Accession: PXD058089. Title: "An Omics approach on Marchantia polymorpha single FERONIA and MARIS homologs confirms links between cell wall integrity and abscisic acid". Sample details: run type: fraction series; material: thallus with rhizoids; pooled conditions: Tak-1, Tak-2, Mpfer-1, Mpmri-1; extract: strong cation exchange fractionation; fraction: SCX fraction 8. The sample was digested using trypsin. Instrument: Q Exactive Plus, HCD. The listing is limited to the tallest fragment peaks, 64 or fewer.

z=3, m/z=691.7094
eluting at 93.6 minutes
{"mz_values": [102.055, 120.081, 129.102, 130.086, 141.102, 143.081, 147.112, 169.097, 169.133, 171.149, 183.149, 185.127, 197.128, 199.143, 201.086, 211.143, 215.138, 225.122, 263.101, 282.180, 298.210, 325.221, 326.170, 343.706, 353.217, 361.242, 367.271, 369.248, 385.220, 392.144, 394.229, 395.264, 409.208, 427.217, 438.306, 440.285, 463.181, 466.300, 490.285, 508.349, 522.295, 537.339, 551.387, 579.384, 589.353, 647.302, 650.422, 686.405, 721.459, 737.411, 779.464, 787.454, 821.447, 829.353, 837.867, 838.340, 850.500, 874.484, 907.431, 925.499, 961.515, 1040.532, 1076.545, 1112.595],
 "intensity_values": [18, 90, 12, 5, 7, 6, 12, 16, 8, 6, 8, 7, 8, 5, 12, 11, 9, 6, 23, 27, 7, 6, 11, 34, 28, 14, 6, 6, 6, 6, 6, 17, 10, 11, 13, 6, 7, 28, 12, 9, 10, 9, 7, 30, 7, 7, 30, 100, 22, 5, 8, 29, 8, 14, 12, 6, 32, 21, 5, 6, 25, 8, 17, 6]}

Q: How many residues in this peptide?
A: The peptide is 20 residues long.

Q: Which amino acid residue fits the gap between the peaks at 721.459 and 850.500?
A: Subtraction gives 129.041, which matches the residue mass of glutamate (E) (129.043).

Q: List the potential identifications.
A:
1. APLAILAAEFDSSTPVETIK (0.99)

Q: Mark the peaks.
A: y1 147.112, y3 361.242, y4 490.285, y5 589.353, y6 686.405, y6^2 343.706, y7 787.454, y7^2 394.229, y8 874.484, y9 961.515, y10 1076.545, b2 169.097, b3 282.180, b4 353.217, b5 466.300, b6 579.384, b7 650.422, b8 721.459, b9 850.500, b11 1112.595, y1-H2O 129.102, y1-NH3 130.086, y7-H2O^2 385.220, a2 141.102, a4 325.221, a5 438.306, a6 551.387, int(AA) 143.081, int(PV-CO) 169.133, int(PL-CO) 183.149, int(LA) 185.127, int(PV) 197.128, int(AE) 201.086, int(PL) 211.143, int(TI) 215.138, int(FD) 263.101, int(LAI) 298.210, int(PVE) 326.170, int(AILA) 369.248, int(EFD) 392.144, int(PLAI) 395.264, int(TPVE) 427.217, int(AEFD) 463.181, int(PLAIL) 508.349, imm(E) 102.055, imm(F) 120.081

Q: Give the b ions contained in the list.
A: b2, b3, b4, b5, b6, b7, b8, b9 and b11.

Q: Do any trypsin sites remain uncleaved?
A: No missed sites.